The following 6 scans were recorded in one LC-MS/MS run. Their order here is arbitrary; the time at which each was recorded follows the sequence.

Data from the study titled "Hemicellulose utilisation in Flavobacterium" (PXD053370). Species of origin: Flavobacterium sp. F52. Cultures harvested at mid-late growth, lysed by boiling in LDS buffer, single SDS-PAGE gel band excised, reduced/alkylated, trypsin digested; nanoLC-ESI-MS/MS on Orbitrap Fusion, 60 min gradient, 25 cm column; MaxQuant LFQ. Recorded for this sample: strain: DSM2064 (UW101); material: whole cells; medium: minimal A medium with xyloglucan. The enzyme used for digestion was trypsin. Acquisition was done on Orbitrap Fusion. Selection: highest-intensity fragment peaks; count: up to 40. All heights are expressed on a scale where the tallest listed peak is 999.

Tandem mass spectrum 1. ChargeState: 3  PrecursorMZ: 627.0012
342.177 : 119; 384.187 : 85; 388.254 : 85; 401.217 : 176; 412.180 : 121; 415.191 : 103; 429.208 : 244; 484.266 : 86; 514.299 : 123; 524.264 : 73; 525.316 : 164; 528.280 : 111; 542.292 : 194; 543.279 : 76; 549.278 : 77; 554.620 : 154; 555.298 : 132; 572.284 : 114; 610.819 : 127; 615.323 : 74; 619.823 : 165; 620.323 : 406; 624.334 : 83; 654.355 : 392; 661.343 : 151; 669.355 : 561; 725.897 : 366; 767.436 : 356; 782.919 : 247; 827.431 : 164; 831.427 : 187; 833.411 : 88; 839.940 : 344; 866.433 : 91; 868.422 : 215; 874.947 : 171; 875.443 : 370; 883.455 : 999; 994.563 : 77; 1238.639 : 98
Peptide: ISNNLVEDNLLEHLQK (99%)
Marked peaks: y3 = 388.254, y4 = 525.316, y5 = 654.355, y6 = 767.436, y8 = 994.563, y9(2+) = 555.298, y10 = 1238.639, y10(2+) = 619.823, y11(2+) = 669.355, y12(2+) = 725.897, y13(2+) = 782.919, y14(2+) = 839.940, y15(2+) = 883.455, b4 = 429.208, b5 = 542.292, y10-18(2+) = 610.819, y14-17(2+) = 831.427, y15-17(2+) = 874.947, b4-17 = 412.180, b6-17 = 624.334, a4 = 401.217, a5 = 514.299, internal NNL = 342.177
RT: 38.0 min

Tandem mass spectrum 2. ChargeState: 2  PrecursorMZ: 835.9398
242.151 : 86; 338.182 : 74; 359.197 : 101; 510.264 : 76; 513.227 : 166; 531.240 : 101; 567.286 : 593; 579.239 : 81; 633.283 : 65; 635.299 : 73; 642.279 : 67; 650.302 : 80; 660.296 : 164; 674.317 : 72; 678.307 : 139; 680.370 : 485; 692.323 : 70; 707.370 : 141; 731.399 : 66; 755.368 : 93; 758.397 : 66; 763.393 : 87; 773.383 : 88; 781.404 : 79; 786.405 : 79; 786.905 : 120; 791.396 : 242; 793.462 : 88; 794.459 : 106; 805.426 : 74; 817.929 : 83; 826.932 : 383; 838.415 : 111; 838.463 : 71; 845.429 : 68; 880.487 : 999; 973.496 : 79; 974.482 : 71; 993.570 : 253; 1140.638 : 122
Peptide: VGTTGDFISLLGTAYR (99%)
Marked peaks: y2 = 338.182, y4 = 510.264, y5 = 567.286, y6 = 680.370, y7 = 793.462, y8 = 880.487, y9 = 993.570, y10 = 1140.638, y13(2+) = 707.370, y15(2+) = 786.405, b6 = 531.240, b7 = 678.307, b8 = 791.396, b6-18 = 513.227, b7-18 = 660.296, b8-18 = 773.383, b10-18 = 973.496, a8 = 763.393, precursor-18(2+) = 826.932, y15(2+) 13C = 786.905
RT: 42.7 min

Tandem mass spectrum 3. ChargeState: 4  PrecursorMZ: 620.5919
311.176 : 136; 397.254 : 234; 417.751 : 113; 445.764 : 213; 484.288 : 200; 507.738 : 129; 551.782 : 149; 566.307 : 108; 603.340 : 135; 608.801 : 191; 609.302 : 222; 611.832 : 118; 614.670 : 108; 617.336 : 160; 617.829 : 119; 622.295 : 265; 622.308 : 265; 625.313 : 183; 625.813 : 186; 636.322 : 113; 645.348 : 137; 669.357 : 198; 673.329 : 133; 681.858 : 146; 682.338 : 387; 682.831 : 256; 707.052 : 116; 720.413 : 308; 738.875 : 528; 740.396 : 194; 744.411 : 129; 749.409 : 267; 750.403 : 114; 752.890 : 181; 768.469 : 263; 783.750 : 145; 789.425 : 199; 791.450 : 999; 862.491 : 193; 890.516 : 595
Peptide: IFTIHHIIEEENLVAVHSHLK (99%)
Marked peaks: y3 = 397.254, y4 = 484.288, y5(2+) = 311.176, y6 = 720.413, y7 = 791.450, y8 = 890.516, y8(2+) = 445.764, y13(2+) = 752.890, y19(3+) = 740.396, y20(3+) = 789.425, b6 = 749.409, b7 = 862.491, b10(2+) = 617.336, b11(2+) = 681.858, b12(2+) = 738.875, y5-18 = 603.340
RT: 33.2 min

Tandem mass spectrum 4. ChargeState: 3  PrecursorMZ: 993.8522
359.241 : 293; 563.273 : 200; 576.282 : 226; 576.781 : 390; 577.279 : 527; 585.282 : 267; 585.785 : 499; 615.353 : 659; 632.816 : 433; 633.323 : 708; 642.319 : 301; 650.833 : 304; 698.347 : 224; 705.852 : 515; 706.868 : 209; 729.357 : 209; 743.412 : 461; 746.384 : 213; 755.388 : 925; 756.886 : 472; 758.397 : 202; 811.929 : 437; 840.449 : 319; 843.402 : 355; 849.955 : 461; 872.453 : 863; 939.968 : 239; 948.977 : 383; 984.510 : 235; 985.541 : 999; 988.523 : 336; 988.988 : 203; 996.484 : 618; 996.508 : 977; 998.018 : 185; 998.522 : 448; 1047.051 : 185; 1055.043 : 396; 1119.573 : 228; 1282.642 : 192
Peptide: SGLKPMDNPQTIQVIGSEVIEQQQAIR (99%)
Marked peaks: y3 = 359.241, y5 = 615.353, y6 = 743.412, y7 = 872.453, y8 = 985.541, b7 = 729.357, b8 = 843.402, b11(2+) = 585.282, b12 = 1282.642, b13(2+) = 705.852, b14(2+) = 755.388, b15(2+) = 811.929, b16(2+) = 840.449, b19(2+) = 998.018, b11-18(2+) = 576.282, b12-18(2+) = 632.816, b14-18(2+) = 746.384, b18-17(2+) = 939.968
RT: 40.5 min

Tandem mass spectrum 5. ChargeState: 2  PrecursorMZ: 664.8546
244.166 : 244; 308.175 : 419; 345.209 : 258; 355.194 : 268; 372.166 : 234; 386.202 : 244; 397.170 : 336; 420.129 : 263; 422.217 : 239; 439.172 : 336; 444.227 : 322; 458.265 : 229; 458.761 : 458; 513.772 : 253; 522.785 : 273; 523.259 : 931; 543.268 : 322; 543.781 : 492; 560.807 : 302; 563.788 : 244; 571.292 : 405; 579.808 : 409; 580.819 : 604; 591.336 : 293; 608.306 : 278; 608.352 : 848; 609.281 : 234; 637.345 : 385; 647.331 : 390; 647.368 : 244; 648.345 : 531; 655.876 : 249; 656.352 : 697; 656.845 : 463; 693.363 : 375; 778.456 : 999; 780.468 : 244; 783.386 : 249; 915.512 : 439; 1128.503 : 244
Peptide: GLNEHGIINHPK (99%)
Marked peaks: y2 = 244.166, y5 = 608.352, y7 = 778.456, y8 = 915.512, y8(2+) = 458.265, y9(2+) = 522.785, y10(2+) = 579.808, b10(2+) = 543.268, y5-17 = 591.336, y9-18(2+) = 513.772, y10-17(2+) = 571.292, b4-17 = 397.170, precursor-17(2+) = 656.352
RT: 13.4 min

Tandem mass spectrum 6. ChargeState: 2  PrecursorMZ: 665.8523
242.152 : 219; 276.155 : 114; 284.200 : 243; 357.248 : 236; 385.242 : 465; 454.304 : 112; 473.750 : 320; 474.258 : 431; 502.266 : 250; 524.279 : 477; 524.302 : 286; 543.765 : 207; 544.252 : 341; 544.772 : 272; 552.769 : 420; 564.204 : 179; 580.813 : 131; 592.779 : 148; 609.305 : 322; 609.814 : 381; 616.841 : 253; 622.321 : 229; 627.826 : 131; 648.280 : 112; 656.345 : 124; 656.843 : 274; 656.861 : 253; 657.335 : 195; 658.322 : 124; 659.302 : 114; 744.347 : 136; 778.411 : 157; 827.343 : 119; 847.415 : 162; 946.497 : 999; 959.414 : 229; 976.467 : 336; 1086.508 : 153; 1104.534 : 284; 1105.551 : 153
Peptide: LLQEDAHYTLK (99%)
Marked peaks: y4 = 524.302, y7 = 847.415, y8 = 976.467, y9 = 1104.534, y9(2+) = 552.769, y10(2+) = 609.305, y9-18 = 1086.508, y9-18(2+) = 543.765, y9-17(2+) = 544.252, precursor-18(2+) = 656.843, precursor-17(2+) = 657.335
Likely interfering peptide: VALTPAGVSEMKK, 2+, precursor 665.87. Ions: b4 = 385.242, y5 = 622.321, y7 = 778.411, y9 = 946.497
RT: 20.8 min